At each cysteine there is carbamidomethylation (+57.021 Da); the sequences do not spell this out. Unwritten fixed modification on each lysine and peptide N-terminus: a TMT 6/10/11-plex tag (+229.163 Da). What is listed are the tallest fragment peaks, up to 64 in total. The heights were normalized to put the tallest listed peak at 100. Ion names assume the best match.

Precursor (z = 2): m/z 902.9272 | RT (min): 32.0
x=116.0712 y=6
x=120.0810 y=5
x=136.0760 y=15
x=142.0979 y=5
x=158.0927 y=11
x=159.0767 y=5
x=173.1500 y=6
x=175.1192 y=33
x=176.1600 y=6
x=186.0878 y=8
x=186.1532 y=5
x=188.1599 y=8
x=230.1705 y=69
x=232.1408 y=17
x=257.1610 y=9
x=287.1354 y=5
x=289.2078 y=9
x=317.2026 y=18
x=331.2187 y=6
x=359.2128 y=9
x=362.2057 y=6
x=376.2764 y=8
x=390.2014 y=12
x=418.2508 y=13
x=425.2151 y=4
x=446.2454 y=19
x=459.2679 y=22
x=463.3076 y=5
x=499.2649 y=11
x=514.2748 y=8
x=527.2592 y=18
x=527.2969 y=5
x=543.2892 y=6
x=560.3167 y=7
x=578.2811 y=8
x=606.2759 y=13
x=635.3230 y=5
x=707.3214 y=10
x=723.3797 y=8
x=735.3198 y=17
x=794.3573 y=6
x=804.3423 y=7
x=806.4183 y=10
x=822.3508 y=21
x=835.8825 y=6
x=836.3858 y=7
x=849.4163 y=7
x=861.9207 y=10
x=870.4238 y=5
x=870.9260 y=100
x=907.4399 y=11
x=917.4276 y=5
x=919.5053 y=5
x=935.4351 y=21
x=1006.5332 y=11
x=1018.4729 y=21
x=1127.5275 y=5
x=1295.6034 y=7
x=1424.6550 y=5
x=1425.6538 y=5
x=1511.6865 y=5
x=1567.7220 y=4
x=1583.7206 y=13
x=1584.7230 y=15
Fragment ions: 175.12 [y1+], 459.27 [y4+], 560.32 [y5+], 723.38 [y6+], 317.20 [b1+], 446.25 [b2+], 606.28 [b3+], 735.32 [b4+], 822.35 [b5+], 935.44 [b6+], 158.09 [y1-NH3+], 257.16 [y2-NH3+], 543.29 [y5-NH3+], 806.42 [y7-CH4SO+], 919.51 [y8-CH4SO+], 1006.53 [y9-CH4SO+], 527.26 [y9-NH3++], 1295.60 [y11-CH4SO+], 1424.66 [y12-CH4SO+], 804.34 [b5-H2O+], 917.43 [b6-H2O+], 1018.47 [b7-CH4SO+], 289.21 [a1+], 418.25 [a2+], 578.28 [a3+], 707.32 [a4+], 794.36 [a5+], 907.44 [a6+], 870.93 [prec-CH4SO++], 287.14 [TGQ internal], 136.08 [immonium Y], 230.17 [whole tag], 1425.65 [y12-CH4SO+ 13C]
Proposed peptides:
1. SECESLM[+15.9949]YTGQVR - 0.99
Formula: C71[13C]4H122N19[15N]O27S2; Explained intensity: 71%; Backbone bonds with an ion: 10 of 12; Protein match: Sodium channel protein type 4 subunit alpha (Scn4a, Q9ER60); Location: 1201-1213; Taxon: Mus musculus; Precursor neutral mass: 1803.840 Da

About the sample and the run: The sample comes from Mus musculus. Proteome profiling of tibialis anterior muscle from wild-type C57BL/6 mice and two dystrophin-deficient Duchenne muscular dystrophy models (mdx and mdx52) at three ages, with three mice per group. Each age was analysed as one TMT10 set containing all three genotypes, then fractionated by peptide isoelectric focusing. Conditions of this sample: strain: C57BL/6 background; material: tibialis anterior muscle; health: mixed: healthy and Duchenne muscular dystrophy models; time: 16 weeks of age; multiplexed genotypes: wild type, mdx, mdx52 (3 mice each); fraction: IEF fraction 47. The peptides come from proteins digested with trypsin. Instrument: Q Exactive, HCD.